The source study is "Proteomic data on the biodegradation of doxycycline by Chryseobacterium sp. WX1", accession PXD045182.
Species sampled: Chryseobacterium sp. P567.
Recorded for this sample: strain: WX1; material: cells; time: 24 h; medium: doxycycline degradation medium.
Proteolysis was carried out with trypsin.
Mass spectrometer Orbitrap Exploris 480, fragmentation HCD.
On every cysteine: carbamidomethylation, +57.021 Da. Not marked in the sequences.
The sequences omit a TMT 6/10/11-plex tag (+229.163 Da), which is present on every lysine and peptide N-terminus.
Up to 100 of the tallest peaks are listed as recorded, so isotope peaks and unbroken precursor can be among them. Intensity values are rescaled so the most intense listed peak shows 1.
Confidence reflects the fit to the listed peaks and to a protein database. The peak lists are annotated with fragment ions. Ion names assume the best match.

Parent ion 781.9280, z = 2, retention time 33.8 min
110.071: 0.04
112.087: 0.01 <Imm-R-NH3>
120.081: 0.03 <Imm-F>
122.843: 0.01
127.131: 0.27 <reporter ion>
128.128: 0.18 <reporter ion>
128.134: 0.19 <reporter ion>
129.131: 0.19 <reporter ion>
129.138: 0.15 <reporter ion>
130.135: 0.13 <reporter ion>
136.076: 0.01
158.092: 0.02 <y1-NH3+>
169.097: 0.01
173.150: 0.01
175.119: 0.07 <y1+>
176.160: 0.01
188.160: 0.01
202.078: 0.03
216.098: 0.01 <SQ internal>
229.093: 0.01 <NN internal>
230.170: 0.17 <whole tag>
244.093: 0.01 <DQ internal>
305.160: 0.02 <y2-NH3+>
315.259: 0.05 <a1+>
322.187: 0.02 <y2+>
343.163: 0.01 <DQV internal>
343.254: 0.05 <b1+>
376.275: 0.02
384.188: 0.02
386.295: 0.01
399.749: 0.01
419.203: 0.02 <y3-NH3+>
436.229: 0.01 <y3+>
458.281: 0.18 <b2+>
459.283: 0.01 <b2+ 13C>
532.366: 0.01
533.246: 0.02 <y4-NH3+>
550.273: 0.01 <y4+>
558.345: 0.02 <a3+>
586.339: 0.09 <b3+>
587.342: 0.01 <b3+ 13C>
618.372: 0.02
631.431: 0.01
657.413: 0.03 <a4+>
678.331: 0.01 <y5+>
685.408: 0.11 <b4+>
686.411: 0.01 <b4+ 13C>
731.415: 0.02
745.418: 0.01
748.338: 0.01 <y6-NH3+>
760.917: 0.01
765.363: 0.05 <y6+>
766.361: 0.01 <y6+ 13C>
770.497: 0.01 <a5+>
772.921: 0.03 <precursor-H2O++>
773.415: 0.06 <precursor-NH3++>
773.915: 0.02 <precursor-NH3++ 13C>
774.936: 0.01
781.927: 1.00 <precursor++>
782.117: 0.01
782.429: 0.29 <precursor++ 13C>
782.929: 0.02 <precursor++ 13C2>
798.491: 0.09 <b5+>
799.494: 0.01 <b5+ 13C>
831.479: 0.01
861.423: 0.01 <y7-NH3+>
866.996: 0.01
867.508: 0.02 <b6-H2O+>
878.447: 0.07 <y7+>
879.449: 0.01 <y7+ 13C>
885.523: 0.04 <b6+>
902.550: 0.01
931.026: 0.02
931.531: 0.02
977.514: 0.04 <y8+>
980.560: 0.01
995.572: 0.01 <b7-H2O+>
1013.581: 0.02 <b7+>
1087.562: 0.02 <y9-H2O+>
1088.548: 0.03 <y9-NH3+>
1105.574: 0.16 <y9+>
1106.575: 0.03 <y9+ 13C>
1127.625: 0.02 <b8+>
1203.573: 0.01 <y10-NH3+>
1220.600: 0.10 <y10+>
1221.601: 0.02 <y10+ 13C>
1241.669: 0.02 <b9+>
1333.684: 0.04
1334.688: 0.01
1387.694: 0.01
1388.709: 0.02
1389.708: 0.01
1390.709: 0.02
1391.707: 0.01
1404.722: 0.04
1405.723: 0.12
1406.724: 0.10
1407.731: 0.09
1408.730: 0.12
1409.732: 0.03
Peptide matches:
1) LDQVLSQNNFR (99%)
Modifications: only the fixed ones
Molecular formula: C65[13C]4H112N19[15N]O21
Monoisotopic mass: 1561.8415 Da
Explained intensity: 82%
Bonds covered: 10 of 10
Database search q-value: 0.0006
Residues the ladder does not order: none